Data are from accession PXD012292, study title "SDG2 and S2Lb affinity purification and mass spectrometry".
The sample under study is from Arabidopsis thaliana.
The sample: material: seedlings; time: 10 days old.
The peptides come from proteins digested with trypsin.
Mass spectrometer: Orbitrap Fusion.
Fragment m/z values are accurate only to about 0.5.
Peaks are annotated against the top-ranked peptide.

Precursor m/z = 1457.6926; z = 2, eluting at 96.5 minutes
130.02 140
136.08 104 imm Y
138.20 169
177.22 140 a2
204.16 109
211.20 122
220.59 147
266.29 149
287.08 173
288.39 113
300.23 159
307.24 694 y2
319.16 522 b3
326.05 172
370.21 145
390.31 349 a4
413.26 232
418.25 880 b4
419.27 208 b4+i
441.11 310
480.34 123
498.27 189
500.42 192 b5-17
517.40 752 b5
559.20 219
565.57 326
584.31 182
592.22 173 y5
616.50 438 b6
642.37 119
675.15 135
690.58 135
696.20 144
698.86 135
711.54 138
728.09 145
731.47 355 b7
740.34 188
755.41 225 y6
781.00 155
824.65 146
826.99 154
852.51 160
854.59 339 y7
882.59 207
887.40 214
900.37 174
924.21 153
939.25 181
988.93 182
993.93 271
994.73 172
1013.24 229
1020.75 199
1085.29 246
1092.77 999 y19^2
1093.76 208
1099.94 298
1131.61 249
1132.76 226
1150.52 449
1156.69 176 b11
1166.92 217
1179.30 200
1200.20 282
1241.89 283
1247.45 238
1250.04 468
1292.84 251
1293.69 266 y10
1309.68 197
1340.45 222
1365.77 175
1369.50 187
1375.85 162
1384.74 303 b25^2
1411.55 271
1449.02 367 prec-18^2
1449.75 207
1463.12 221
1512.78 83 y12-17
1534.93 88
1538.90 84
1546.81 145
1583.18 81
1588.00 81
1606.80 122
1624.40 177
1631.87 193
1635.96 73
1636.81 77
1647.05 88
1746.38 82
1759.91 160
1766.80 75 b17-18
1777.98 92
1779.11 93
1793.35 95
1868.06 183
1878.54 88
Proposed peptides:
  GFNVVVDPTNLGDGVHYFEVYGIDC[Carbamidomethyl]K | 98%
Elemental formula: C132H192N32O41S
Calculated monoisotopic mass: 2913.3643 Da
Measured neutral mass: 2913.371 Da